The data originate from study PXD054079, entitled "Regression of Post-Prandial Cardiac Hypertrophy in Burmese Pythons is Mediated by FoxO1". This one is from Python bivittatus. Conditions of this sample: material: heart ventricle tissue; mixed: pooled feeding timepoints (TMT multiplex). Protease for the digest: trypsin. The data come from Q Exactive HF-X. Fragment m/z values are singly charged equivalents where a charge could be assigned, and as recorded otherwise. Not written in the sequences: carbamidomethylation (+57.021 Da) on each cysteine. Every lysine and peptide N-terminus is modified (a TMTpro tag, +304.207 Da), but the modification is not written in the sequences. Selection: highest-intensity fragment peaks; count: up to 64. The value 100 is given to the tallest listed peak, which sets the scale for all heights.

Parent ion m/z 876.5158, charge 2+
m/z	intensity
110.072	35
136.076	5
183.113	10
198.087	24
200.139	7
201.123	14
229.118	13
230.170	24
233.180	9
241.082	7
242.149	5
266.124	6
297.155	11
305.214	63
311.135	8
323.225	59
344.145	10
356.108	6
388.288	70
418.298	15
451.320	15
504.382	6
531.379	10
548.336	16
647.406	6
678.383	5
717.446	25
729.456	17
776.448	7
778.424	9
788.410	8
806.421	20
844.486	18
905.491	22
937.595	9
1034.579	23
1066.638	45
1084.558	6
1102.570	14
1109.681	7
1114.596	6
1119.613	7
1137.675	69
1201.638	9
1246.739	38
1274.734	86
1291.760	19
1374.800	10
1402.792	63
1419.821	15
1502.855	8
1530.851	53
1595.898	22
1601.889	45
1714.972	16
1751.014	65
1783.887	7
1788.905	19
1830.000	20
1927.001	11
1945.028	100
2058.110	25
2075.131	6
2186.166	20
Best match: ILADPVEQMK (0.90)
Formula: C66[13C]14H136N14[15N]4O22S; Share of listed intensity explained: 9%; From protein: Reticulon (RTN1, A0A9F2WD47); Position in protein: 94-103; Organism: Python bivittatus; Observed mass: 1751.017 Da
What each peak is:
451.320 → y1
418.298 → b1
531.379 → b2
717.446 → b4
305.214 → whole tag